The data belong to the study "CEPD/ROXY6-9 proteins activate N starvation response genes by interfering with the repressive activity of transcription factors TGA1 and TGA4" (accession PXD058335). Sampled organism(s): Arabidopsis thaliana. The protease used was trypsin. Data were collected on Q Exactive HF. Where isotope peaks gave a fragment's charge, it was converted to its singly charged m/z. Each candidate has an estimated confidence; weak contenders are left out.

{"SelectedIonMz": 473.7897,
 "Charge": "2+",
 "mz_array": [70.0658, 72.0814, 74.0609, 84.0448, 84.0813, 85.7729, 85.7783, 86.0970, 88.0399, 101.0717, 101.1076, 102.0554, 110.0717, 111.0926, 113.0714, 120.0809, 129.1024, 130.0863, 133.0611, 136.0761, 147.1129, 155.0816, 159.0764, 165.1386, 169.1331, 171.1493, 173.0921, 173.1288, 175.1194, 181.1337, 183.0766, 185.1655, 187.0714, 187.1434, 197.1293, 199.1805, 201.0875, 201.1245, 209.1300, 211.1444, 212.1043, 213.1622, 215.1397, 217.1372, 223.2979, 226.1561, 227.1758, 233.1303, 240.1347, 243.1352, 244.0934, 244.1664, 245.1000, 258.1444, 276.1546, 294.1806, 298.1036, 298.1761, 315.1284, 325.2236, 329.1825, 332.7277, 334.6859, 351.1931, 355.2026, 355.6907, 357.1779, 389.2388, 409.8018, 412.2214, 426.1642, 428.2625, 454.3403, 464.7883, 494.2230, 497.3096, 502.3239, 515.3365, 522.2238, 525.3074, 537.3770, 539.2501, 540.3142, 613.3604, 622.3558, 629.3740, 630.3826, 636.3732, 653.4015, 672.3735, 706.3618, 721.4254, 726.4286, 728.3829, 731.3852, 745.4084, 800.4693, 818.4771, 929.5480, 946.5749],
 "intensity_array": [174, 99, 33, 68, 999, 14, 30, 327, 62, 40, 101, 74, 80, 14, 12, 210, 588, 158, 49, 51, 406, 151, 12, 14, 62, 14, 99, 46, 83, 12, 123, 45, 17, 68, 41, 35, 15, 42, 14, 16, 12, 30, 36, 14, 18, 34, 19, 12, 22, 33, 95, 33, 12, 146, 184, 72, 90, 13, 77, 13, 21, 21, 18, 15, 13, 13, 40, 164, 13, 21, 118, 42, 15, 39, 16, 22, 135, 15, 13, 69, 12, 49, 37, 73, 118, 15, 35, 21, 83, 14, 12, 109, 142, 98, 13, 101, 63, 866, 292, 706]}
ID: KPVTNLFK
Confidence in the match: near certain
Mods: none | Elemental formula: C45H75N11O11 | Calculated monoisotopic mass: 945.5648 Da | Precursor error: +0.1 ppm | Intensity explained: 59% | Bonds covered: 6 of 7 | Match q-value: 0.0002 | From protein: Anamorsin homolog (At5g18400, Q8L7Z3) | Protein's organism: Arabidopsis thaliana | Neutral mass: 945.565 Da | Stretches of unproven order: T4-N5
Ion assignments:
mz,ion
147.1129,y1
294.1806,y2
622.3558,y5
721.4254,y6
818.4771,y7
226.1561,b2
325.2236,b3
540.3142,b5
653.4015,b6
800.4693,b7
129.1024,y1-H2O
130.0863,y1-NH3
209.1300,b2-NH3
636.3732,b6-NH3
101.1076,a1
464.7883,parent-H2O²⁺
946.5749,parent
298.1761,PVT internal
329.1825,TNL internal
412.2214,PVTN internal
525.3074,PVTNL internal
672.3735,PVTNLF internal
70.0658,immonium P
72.0814,immonium V
74.0609,immonium T
84.0813,immonium K-NH3
86.0970,immonium L/I
120.0809,immonium F